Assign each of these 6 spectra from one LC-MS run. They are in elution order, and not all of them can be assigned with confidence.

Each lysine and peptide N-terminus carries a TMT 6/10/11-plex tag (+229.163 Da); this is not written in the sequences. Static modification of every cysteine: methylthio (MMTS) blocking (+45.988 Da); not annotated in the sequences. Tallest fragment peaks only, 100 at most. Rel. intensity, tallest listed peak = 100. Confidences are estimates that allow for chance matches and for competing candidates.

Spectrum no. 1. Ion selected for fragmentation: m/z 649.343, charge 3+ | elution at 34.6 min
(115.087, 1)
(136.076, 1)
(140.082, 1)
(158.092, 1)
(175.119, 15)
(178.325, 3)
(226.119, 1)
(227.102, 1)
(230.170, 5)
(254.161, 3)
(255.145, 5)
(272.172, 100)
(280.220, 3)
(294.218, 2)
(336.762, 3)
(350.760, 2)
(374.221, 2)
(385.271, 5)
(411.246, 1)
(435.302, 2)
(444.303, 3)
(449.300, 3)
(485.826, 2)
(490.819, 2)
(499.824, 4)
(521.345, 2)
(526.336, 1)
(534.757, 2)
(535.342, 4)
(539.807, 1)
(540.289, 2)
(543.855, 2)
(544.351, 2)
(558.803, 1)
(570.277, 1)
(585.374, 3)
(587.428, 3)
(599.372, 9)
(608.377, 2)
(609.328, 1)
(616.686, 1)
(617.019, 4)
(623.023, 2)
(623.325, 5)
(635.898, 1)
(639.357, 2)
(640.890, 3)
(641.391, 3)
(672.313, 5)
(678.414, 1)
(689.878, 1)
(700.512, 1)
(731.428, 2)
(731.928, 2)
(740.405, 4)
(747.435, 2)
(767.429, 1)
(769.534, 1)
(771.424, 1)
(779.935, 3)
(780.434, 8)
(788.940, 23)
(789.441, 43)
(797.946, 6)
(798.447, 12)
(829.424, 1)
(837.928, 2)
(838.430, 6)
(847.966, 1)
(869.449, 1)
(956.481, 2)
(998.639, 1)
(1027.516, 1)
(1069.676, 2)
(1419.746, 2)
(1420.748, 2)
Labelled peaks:
- 175.119: y1
- 272.172: y2
- 587.428: b1
- 294.218: b1 2+
- 700.512: b2
- 350.760: b2 2+
- 837.928: b10 2+
- 158.092: y1-NH3
- 254.161: y2-H2O
- 255.145: y2-NH3
- 769.534: b3-H3PO4
- 385.271: b3-H3PO4 2+
- 449.300: b4-H3PO4 2+
- 998.639: b5-H3PO4
- 499.824: b5-H3PO4 2+
- 539.807: b5-H2O 2+
- 1069.676: b6-H3PO4
- 535.342: b6-H3PO4 2+
- 599.372: b7-H3PO4 2+
- 639.357: b7-H2O 2+
- 689.878: b8-H2O 2+
- 731.428: b9-H3PO4 2+
- 788.940: b10-H3PO4 2+
- 616.686: precursor-H3PO4 3+
- 136.076: imm(Y)
- 230.170: whole tag
- 731.928: b9-H3PO4 2+ M+1
- 789.441: b10-H3PO4 2+ M+1
Rank 1: KIS(+79.97)QTAQTYDPR (confidence 0.99)
Bonds covered: 4 of 11
From protein: Ryanodine receptor 1 (Ryr1, E9PZQ0)
Location: 2842-2853
Species: Mus musculus

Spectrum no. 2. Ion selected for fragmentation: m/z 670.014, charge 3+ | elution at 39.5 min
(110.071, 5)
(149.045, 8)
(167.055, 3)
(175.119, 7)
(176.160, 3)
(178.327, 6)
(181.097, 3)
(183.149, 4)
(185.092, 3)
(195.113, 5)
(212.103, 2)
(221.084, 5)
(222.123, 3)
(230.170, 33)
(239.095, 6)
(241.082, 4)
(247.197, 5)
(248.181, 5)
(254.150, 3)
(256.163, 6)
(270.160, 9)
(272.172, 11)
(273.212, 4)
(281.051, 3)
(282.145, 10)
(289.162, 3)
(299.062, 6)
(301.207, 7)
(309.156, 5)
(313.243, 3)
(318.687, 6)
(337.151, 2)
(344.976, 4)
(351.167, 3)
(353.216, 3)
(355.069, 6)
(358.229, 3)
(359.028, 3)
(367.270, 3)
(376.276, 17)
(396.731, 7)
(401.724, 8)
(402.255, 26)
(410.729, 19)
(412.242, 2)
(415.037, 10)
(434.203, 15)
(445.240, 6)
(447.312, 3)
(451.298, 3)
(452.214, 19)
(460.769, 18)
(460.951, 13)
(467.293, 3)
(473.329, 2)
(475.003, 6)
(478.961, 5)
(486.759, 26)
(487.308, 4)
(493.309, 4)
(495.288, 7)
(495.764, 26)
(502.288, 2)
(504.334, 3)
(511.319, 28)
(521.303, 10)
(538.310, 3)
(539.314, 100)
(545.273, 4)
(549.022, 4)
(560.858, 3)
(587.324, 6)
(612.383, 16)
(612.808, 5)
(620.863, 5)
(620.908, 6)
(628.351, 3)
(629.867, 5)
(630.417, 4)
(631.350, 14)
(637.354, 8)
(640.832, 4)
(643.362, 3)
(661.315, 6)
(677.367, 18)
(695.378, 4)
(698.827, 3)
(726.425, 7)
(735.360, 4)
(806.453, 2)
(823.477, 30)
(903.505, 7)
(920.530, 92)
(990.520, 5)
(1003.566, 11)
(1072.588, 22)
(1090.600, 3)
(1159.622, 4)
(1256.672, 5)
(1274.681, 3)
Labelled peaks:
- 175.119: y1
- 289.162: y2
- 612.383: y5
- 726.425: y6
- 823.477: y7
- 412.242: y7 2+
- 920.530: y8
- 460.769: y8 2+
- 735.360: y13 2+
- 301.207: b1
- 402.255: b2
- 539.314: b3
- 270.160: b3 2+
- 318.687: b4 2+
- 410.729: b6 2+
- 698.827: b11 2+
- 806.453: y7-NH3
- 903.505: y8-NH3
- 1003.566: y9-H3PO4
- 502.288: y9-H3PO4 2+
- 1090.600: y10-H3PO4
- 1274.681: y12-H3PO4
- 521.303: b3-H2O
- 401.724: b6-H2O 2+
- 445.240: b7-H2O 2+
- 990.520: b8-H3PO4
- 495.764: b8-H3PO4 2+
- 273.212: a1
- 511.319: a3
- 637.354: precursor-H3PO4 3+
- 185.092: int. PS
- 195.113: int. PP
- 212.103: int. PN
- 282.145: int. PPS
- 309.156: int. PPN
- 110.071: imm(H)
- 230.170: whole tag
Rank 1: ATHPPSST(+79.97)PPNPLLNR (confidence 0.70); ATHPPSS(+79.97)TPPNPLLNR (confidence 0.15); ATHPPS(+79.97)STPPNPLLNR (confidence 0.15)
From protein: Voltage-dependent L-type calcium channel subunit beta-1 (Cacnb1, Q8R3Z5)
Location: 411-426
Species: Mus musculus

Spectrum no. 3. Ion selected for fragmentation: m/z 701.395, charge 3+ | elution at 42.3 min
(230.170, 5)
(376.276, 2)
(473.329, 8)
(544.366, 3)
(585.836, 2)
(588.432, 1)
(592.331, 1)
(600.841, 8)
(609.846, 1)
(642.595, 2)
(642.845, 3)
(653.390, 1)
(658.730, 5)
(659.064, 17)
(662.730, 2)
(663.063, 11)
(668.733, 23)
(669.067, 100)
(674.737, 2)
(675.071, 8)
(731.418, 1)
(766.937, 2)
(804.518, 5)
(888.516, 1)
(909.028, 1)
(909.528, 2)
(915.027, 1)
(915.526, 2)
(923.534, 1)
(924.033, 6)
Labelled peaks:
- 376.276: y1
- 473.329: y2
- 544.366: y3
- 804.518: y5
- 600.841: b7-H3PO4 2+
- 668.733: precursor-H3PO4 3+
- 230.170: whole tag
Rank 1: KSS(+79.97)REGDFLAPK (confidence 0.50); KS(+79.97)SREGDFLAPK (confidence 0.40)
From protein: Carbohydrate-responsive element-binding protein (Mlxipl, Q99MZ3)
Location: 194-205
Species: Mus musculus

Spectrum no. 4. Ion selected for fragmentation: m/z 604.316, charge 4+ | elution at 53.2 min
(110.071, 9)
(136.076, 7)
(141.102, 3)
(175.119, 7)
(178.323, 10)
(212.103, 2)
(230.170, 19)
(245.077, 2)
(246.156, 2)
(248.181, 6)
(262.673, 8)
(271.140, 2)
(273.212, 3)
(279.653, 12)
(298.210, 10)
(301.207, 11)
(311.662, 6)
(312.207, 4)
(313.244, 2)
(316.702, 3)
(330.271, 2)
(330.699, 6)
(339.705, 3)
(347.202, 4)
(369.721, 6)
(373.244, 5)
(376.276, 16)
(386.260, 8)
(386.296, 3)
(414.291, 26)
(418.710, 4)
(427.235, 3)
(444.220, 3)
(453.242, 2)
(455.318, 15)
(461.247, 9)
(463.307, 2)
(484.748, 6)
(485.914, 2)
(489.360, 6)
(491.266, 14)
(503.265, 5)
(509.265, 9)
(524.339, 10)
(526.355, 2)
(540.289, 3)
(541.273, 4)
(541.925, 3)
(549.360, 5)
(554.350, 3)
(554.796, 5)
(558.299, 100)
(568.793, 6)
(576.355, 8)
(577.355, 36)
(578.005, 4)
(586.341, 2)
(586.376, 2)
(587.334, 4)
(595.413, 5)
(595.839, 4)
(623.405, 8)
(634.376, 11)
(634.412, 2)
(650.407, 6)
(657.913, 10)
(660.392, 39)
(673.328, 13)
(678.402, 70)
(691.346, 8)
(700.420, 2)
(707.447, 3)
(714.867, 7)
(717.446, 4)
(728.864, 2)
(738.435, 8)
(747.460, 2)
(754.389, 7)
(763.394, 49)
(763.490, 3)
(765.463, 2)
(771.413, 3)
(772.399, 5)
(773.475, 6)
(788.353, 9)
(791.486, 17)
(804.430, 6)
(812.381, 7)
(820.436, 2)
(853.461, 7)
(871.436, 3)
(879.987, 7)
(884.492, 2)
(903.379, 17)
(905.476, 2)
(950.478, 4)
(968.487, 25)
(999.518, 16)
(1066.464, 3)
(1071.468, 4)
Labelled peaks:
- 175.119: y1
- 246.156: y2
- 347.202: y3
- 461.247: y4
- 558.299: y5
- 279.653: y5 2+
- 673.328: y6
- 788.353: y7
- 903.379: y8
- 812.381: y12 2+
- 541.925: y12 3+
- 301.207: b1
- 414.291: b2
- 577.355: b3
- 678.402: b4
- 791.486: b5
- 623.405: b7 2+
- 444.220: y4-NH3
- 540.289: y5-H2O
- 541.273: y5-NH3
- 271.140: y5-NH3 2+
- 1071.468: y10-H3PO4
- 714.867: y11-H3PO4 2+
- 763.394: y12-H3PO4 2+
- 660.392: b4-H2O
- 773.475: b5-H2O
- 657.913: b8-H3PO4 2+
- 707.447: b9-H3PO4 2+
- 879.987: b12-H3PO4 2+
- 273.212: a1
- 386.296: a2
- 549.360: a3
- 650.407: a4
- 763.490: a5
- 212.103: int. PN
- 455.318: int. PK
- 136.076: imm(Y)
- 230.170: whole tag
Rank 1: ALYTLPKS(+79.97)VDDDPNTAR (confidence 0.99)
Bonds covered: 14 of 16
From protein: Nebulin (Neb, A0A571BF58)
Location: 5473-5489
Species: Mus musculus

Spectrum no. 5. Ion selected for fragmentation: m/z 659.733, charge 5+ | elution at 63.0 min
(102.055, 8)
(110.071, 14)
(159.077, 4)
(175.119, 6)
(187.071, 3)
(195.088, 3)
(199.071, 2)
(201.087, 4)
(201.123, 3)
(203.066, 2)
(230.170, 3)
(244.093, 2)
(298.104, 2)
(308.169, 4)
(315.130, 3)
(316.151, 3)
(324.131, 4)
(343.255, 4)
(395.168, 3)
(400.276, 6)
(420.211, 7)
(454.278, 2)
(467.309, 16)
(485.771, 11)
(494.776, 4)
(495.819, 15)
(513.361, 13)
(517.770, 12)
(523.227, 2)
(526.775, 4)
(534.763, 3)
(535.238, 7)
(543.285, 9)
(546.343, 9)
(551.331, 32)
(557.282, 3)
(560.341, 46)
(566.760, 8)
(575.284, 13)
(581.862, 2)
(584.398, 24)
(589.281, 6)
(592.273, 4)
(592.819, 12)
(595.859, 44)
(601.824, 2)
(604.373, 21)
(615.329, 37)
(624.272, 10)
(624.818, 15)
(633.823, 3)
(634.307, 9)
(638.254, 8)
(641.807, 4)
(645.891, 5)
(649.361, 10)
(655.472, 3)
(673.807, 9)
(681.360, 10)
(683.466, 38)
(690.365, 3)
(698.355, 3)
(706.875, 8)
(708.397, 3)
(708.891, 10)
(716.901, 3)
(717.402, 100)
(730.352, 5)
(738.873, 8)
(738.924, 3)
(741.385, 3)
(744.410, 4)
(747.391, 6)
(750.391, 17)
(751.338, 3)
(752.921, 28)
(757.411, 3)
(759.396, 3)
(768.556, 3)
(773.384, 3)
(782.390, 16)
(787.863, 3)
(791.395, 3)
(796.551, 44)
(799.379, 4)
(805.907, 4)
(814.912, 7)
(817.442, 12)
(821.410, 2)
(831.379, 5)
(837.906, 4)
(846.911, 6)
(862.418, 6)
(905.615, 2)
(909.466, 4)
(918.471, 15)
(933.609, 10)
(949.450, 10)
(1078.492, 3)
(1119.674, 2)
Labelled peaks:
- 175.119: y1
- 615.329: y5
- 308.169: y5 2+
- 566.760: y9 2+
- 624.272: y10 2+
- 673.807: y11 2+
- 730.352: y12 2+
- 787.863: y13 2+
- 831.379: y14 2+
- 343.255: b1
- 400.276: b2
- 513.361: b3
- 584.398: b4
- 683.466: b5
- 796.551: b6
- 933.609: b7
- 467.309: b7 2+
- 495.819: b8 2+
- 1119.674: b9
- 560.341: b9 2+
- 595.859: b10 2+
- 717.402: b12 2+
- 752.921: b13 2+
- 817.442: b14 2+
- 918.471: b16 2+
- 454.278: y4-CH4SO
- 821.410: y7-H3PO4
- 517.770: y9-H3PO4 2+
- 534.763: y9-CH4SO 2+
- 575.284: y10-H3PO4 2+
- 592.273: y10-CH4SO 2+
- 624.818: y11-H3PO4 2+
- 641.807: y11-CH4SO 2+
- 681.360: y12-H3PO4 2+
- 738.873: y13-H3PO4 2+
- 782.390: y14-H3PO4 2+
- 799.379: y14-CH4SO 2+
- 846.911: y15-H3PO4 2+
- 551.331: b9-H2O 2+
- 708.397: b12-H2O 2+
- 708.891: b12-NH3 2+
- 744.410: b13-NH3 2+
- 909.466: b16-H2O 2+
- 655.472: a5
- 768.556: a6
- 905.615: a7
- 159.077: int. GE-CO
- 187.071: int. GE
- 195.088: int. HG
- 201.087: int. EA
- 203.066: int. SD
- 244.093: int. QD
- 315.130: int. AQD
- 316.151: int. SDL
- 324.131: int. HGE
- 395.168: int. HGEA
- 102.055: imm(E)
- 110.071: imm(H)
- 230.170: whole tag
Rank 1: LGIAVIHGEAQDAESDLVDGRHS(+79.97)PPM(+15.99)VR (confidence 0.90)
Bonds covered: 20 of 27
From protein: Phosphoribosyl pyrophosphate synthase-associated protein 2 (Prpsap2, Q8R574)
Location: 205-232
Species: Mus musculus

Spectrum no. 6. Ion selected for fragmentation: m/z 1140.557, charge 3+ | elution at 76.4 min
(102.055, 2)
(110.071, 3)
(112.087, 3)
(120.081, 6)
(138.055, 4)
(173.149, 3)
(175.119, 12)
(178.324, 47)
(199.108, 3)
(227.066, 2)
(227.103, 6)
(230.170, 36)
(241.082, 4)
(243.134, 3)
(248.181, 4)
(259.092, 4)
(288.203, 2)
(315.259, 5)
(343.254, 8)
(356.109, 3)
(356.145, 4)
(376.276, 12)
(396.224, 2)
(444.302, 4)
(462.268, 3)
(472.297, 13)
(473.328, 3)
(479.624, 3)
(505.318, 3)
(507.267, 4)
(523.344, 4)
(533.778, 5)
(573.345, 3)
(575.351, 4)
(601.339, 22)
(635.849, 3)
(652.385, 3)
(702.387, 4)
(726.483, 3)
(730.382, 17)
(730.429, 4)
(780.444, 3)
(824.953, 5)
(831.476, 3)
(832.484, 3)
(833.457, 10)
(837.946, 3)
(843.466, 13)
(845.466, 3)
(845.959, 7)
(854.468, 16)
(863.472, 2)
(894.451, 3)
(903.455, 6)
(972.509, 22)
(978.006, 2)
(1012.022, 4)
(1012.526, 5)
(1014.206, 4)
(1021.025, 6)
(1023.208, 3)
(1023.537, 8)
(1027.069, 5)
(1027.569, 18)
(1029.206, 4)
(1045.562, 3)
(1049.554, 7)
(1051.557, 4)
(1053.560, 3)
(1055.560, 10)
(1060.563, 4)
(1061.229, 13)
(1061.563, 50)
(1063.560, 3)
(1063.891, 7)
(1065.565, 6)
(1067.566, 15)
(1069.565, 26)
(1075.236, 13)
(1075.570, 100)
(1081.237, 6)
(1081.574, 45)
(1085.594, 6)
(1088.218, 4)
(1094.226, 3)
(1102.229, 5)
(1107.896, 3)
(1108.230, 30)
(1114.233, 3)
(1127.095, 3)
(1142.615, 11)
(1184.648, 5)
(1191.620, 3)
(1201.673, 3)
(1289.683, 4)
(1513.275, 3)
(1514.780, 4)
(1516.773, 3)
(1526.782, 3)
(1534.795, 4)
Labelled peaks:
- 175.119: y1
- 288.203: y2
- 462.268: y4
- 575.351: y5
- 1201.673: y10
- 903.455: y15 2+
- 343.254: b1
- 472.297: b2
- 601.339: b3
- 730.382: b4
- 843.466: b5
- 972.509: b6
- 1085.594: b7
- 1142.615: b8
- 1289.683: b9
- 833.457: y7-H2O
- 1184.648: y10-NH3
- 635.849: y11-H3PO4 2+
- 854.468: y15-H3PO4 2+
- 894.451: y15-H2O 2+
- 1516.773: b12-H3PO4
- 315.259: a1
- 444.302: a2
- 573.345: a3
- 702.387: a4
- 1107.896: precursor-H3PO4 3+
- 102.055: imm(E)
- 112.087: imm(R-NH3)
- 120.081: imm(F)
- 230.170: whole tag
Rank 1: LEEELELGFSAS(+79.97)PPSRS(+79.97)PPRFELSSLR (confidence 0.75); LEEELELGFS(+79.97)ASPPSRS(+79.97)PPRFELSSLR (confidence 0.20)
From protein: Titin (Ttn, A2ASS6)
Location: 33904-33930
Species: Mus musculus

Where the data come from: The biological material was derived from Mus musculus. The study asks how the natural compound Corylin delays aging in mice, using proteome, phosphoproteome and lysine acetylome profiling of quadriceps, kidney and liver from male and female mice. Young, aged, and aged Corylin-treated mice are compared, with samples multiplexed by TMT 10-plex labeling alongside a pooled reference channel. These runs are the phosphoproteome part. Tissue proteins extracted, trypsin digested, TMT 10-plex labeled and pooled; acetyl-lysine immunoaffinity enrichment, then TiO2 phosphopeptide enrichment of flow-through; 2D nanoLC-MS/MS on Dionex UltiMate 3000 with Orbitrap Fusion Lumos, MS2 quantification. The sample: strain: C57BL/6J; material: quadriceps muscle; extract: TiO2 phosphopeptide enrichment (acetyl-lysine flow-through); sex: male; mixed groups: young, aged, aged + Corylin, pooled reference. The protein sample was treated with trypsin for digestion. The peptides were measured on Orbitrap Fusion Lumos.